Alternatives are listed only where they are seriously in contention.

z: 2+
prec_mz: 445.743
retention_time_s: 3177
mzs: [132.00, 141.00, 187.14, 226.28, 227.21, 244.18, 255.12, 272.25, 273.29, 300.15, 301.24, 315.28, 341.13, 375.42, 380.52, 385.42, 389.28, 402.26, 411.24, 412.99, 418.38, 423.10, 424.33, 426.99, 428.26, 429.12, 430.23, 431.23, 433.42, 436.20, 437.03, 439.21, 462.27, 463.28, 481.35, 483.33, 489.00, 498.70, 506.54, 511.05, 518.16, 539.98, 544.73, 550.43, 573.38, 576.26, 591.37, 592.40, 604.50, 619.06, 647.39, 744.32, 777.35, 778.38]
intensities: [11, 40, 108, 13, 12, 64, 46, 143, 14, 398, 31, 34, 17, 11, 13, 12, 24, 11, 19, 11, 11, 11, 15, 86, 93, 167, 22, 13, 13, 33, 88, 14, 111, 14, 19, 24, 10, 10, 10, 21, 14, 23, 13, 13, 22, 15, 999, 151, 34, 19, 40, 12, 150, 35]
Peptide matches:
1. LWEFAPK [very high]
Modified residues: none | Elemental formula: C45H63N9O10 | Monoisotopic mass: 889.4698 Da | Matched intensity: 73% | Bonds covered: 5 of 6 | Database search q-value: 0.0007 | Precursor neutral mass: 889.471 Da
Fragment annotation: 244.18 (y2), 272.25 (a2), 300.15 (b2), 315.28 (y3), 389.28 (y6^2+), 429.12 (b3), 430.23 (b3 isotope), 437.03 (parent-H2O^2+), 462.27 (y4), 463.28 (y4 isotope), 573.38 (y5-H2O), 591.37 (y5), 592.40 (y5 isotope), 647.39 (b5), 777.35 (y6), 778.38 (y6 isotope)

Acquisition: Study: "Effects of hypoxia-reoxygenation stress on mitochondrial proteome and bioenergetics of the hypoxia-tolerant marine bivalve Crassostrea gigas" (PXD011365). The analysed material came from Magallana gigas. The sample: material: gill mitochondria. Protease: trypsin. The experiment used CID for fragmentation. MS2 resolution: low (0.5 m/z tolerance).